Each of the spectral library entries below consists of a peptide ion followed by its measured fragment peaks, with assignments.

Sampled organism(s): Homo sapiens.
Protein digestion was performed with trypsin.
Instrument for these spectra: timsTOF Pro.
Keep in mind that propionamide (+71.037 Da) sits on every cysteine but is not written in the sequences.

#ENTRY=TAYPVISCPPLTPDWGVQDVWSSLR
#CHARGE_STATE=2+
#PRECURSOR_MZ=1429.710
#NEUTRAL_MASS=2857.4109
# m/e | RelativeIntensity | annotation
310.215 | 11 | int(PVI)
359.143 | 12 | 
375.242 | 10 | y3+
377.190 | 13 | 
433.206 | 10 | b4+
435.231 | 11 | 
462.271 | 27 | y4+
469.237 | 11 | 
481.282 | 10 | 
482.314 | 15 | 
490.314 | 20 | 
511.293 | 10 | 
536.268 | 12 | 
541.292 | 12 | 
547.343 | 11 | 
579.219 | 11 | 
589.234 | 10 | 
597.224 | 10 | 
619.368 | 10 | 
620.272 | 10 | 
645.361 | 82 | b6+
649.347 | 12 | 
655.366 | 16 | 
673.346 | 13 | 
676.327 | 11 | 
681.266 | 11 | 
709.869 | 10 | 
714.388 | 26 | b7-H2O+
716.393 | 10 | 
732.392 | 22 | b7+
747.416 | 11 | y6+
783.406 | 27 | 
784.396 | 10 | 
808.374 | 10 | 
833.359 | 17 | 
878.434 | 12 | 
878.455 | 16 | 
888.424 | 22 | b8-H2O+
888.449 | 15 | 
890.431 | 13 | 
906.440 | 100 | b8+
908.421 | 18 | 
908.454 | 11 | 
909.437 | 11 | 
913.442 | 13 | 
952.498 | 12 | 
976.986 | 26 | y17++
990.495 | 18 | y8+
1009.025 | 11 | 
1064.031 | 12 | y18++
1083.469 | 12 | 
1087.820 | 10 | 
1102.489 | 10 | 
1107.537 | 13 | y19++
1108.048 | 21 | y19++ 13C
1108.578 | 10 | 
1109.018 | 17 | 
1123.502 | 11 | 
1149.601 | 12 | 
1163.537 | 11 | 
1165.081 | 17 | 
1183.109 | 11 | 
1184.948 | 12 | 
1204.087 | 12 | 
1206.521 | 14 | 
1213.612 | 16 | y21++
1213.636 | 17 | b11+
1240.627 | 12 | 
1245.554 | 13 | 
1260.109 | 10 | 
1262.134 | 11 | y22++
1262.636 | 95 | 
1263.163 | 36 | 
1266.193 | 13 | 
1267.334 | 10 | 
1270.049 | 10 | 
1285.608 | 18 | 
1293.466 | 12 | 
1299.879 | 10 | 
1314.677 | 39 | b12+
1315.123 | 13 | 
1315.696 | 10 | 
1316.658 | 16 | 
1343.647 | 11 | 
1343.680 | 13 | y23++
1344.179 | 28 | y23++ 13C
1344.644 | 12 | 
1374.621 | 11 | 
1408.719 | 10 | 
1410.649 | 13 | 
1420.212 | 11 | 
1420.697 | 25 | prec-H2O++
1422.143 | 14 | 
1422.167 | 11 | 
1432.072 | 10 | 
1432.346 | 10 | 
1526.740 | 11 | b14+
1544.726 | 23 | y13+
1545.740 | 29 | y13+ 13C
1646.815 | 11 | 
Probability correct: 0.99

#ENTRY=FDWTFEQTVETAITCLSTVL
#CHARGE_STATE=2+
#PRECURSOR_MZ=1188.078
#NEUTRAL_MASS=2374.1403
# m/e | RelativeIntensity | annotation
284.158 | 26 | 
310.185 | 18 | 
381.209 | 19 | 
415.156 | 16 | 
415.220 | 20 | int(ETAI)
440.197 | 16 | 
449.180 | 26 | b3+
504.276 | 18 | 
506.232 | 17 | 
541.249 | 55 | 
550.219 | 27 | b4+
551.234 | 20 | 
555.304 | 16 | 
557.288 | 18 | 
559.253 | 17 | 
575.289 | 35 | 
622.254 | 21 | 
631.289 | 17 | 
651.295 | 16 | 
653.291 | 16 | 
658.326 | 44 | 
660.349 | 21 | 
664.654 | 19 | 
669.302 | 17 | a5+
673.338 | 18 | 
676.333 | 84 | 
680.298 | 20 | 
690.307 | 21 | 
690.353 | 18 | 
697.296 | 31 | b5+
698.304 | 32 | 
706.380 | 41 | y6+
712.289 | 27 | 
727.874 | 17 | 
728.330 | 22 | 
743.387 | 22 | 
765.228 | 17 | 
771.409 | 45 | 
773.401 | 19 | 
784.832 | 18 | 
785.367 | 49 | 
798.337 | 16 | a6+
807.424 | 100 | y7+
808.440 | 35 | 
826.336 | 68 | b6+
833.942 | 18 | 
835.397 | 63 | 
842.444 | 24 | 
844.426 | 20 | 
845.417 | 21 | 
861.386 | 37 | 
872.403 | 22 | 
888.402 | 19 | 
888.957 | 17 | 
903.481 | 17 | 
903.942 | 21 | 
907.911 | 20 | 
920.503 | 29 | y8+
922.481 | 21 | 
926.451 | 21 | 
926.950 | 83 | 
937.419 | 16 | 
954.399 | 86 | b7+
955.454 | 65 | 
955.529 | 17 | 
970.462 | 20 | 
974.484 | 19 | 
979.954 | 36 | 
1010.466 | 35 | 
1022.994 | 21 | 
1023.480 | 37 | 
1037.422 | 31 | b8-H2O+
1045.971 | 21 | 
1054.534 | 51 | 
1054.992 | 18 | 
1055.015 | 24 | 
1055.438 | 22 | b8+
1056.505 | 19 | 
1058.054 | 22 | 
1064.481 | 23 | 
1072.524 | 31 | 
1087.006 | 16 | 
1094.606 | 17 | 
1104.515 | 18 | 
1105.534 | 33 | 
1105.994 | 18 | 
1113.527 | 82 | 
1114.998 | 30 | 
1136.505 | 82 | b9-H2O+
1154.513 | 93 | b9+
1156.504 | 22 | 
1184.585 | 18 | 
1190.078 | 18 | 
1221.650 | 21 | y11+
1222.649 | 25 | y11+ 13C
1283.552 | 17 | b10+
1283.569 | 17 | 
1384.599 | 32 | b11+
1568.736 | 26 | b13+
1670.764 | 19 | 
Probability correct: 0.99

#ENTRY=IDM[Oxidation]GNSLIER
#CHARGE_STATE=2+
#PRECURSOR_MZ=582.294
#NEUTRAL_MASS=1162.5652
# m/e | RelativeIntensity | annotation
226.156 | 4 | 
250.141 | 5 | 
265.125 | 5 | 
280.092 | 3 | 
304.163 | 19 | y2+
312.161 | 7 | 
351.141 | 3 | 
357.227 | 3 | 
372.186 | 7 | int(GNSL)
384.984 | 3 | 
396.149 | 3 | 
397.621 | 4 | 
411.190 | 3 | 
417.245 | 31 | y3+
427.685 | 4 | 
432.193 | 4 | 
433.180 | 4 | b4+
434.141 | 4 | 
436.239 | 5 | 
436.731 | 3 | 
448.201 | 3 | 
450.700 | 3 | 
451.752 | 3 | 
459.233 | 4 | y8-H2O++
459.723 | 6 | y8-NH3++
461.742 | 3 | 
469.241 | 6 | 
476.250 | 4 | 
476.731 | 3 | 
482.732 | 4 | 
483.219 | 3 | b5-CH4SO+
484.748 | 6 | 
485.232 | 4 | 
485.769 | 4 | 
487.100 | 3 | 
490.276 | 3 | 
493.751 | 11 | 
497.718 | 3 | 
502.194 | 4 | 
502.216 | 4 | 
502.243 | 4 | 
507.759 | 4 | 
508.219 | 6 | 
510.784 | 3 | 
516.234 | 4 | 
517.233 | 8 | y9-NH3++
523.938 | 3 | 
526.175 | 3 | 
529.237 | 3 | 
530.332 | 26 | y4+
533.276 | 7 | 
541.300 | 5 | 
541.776 | 6 | 
541.790 | 5 | 
550.293 | 16 | prec-CH4SO++
552.238 | 4 | 
559.294 | 4 | 
563.935 | 4 | 
564.254 | 5 | 
565.272 | 3 | 
570.248 | 3 | b6-CH4SO+
573.283 | 5 | prec-H2O++
574.778 | 3 | 
579.552 | 4 | 
587.369 | 4 | 
599.208 | 4 | 
616.248 | 4 | b6-H2O+
617.361 | 45 | y5+
620.334 | 3 | 
626.274 | 4 | 
631.400 | 4 | 
643.310 | 5 | 
677.259 | 4 | 
684.336 | 4 | 
687.319 | 4 | 
702.314 | 5 | 
714.377 | 4 | y6-NH3+
715.384 | 6 | 
731.401 | 29 | y6+
747.413 | 3 | 
771.392 | 6 | y7-NH3+
771.426 | 3 | 
788.427 | 100 | y7+
789.450 | 9 | 
798.412 | 5 | 
800.398 | 3 | 
814.408 | 5 | 
845.460 | 4 | 
857.383 | 4 | 
860.414 | 3 | b8+
871.455 | 20 | 
915.468 | 7 | 
935.461 | 21 | y8+
936.485 | 3 | 
939.499 | 3 | 
963.460 | 4 | 
968.487 | 4 | 
986.490 | 36 | y9-CH4SO+
997.437 | 4 | 
1050.489 | 39 | y9+
Probability correct: 0.99